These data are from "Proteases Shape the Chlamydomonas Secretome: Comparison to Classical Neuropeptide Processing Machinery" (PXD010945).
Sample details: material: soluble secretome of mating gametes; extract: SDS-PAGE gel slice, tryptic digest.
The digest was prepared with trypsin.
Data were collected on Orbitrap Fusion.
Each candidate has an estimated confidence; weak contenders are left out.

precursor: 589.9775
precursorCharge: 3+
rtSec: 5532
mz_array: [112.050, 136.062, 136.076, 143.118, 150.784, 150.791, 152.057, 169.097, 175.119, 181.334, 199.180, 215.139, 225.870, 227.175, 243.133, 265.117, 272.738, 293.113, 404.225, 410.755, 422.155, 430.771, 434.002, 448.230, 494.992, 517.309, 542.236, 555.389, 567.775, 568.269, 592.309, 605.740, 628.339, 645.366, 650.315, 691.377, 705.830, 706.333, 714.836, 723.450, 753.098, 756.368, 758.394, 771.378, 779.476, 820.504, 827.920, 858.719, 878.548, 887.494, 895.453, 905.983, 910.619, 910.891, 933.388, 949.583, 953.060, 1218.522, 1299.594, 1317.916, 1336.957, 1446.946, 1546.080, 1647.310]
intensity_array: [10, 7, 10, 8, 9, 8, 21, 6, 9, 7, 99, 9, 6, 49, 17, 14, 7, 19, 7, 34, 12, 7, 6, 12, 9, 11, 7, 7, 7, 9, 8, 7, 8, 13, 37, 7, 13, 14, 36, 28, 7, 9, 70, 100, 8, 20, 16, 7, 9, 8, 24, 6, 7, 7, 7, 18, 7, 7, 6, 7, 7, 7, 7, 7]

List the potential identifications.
{"LLLEFQEHPQAWTR": "99%"}

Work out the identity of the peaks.
175.119 y1 | 199.180 a2 | 215.139 LE-28 internal | 227.175 b2 | 243.133 LE internal | 448.230 y7^2 | 542.236 FQEH internal | 567.775 y9-18^2 | 568.269 y9-17^2 | 650.315 y10^2 | 705.830 y11-18^2 | 706.333 y11-18^2 iso1 | 714.836 y11^2 | 758.394 y6 | 771.378 y12^2 | 827.920 y13^2 | 895.453 y7

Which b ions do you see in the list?
b2.

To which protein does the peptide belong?
Uncharacterized protein (CHLRE_03g146487v5, A8J2W2), residues 40 to 53.

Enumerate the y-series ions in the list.
y1, y6, y7, y10, y11, y12 and y13.

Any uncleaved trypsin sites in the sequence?
None were missed.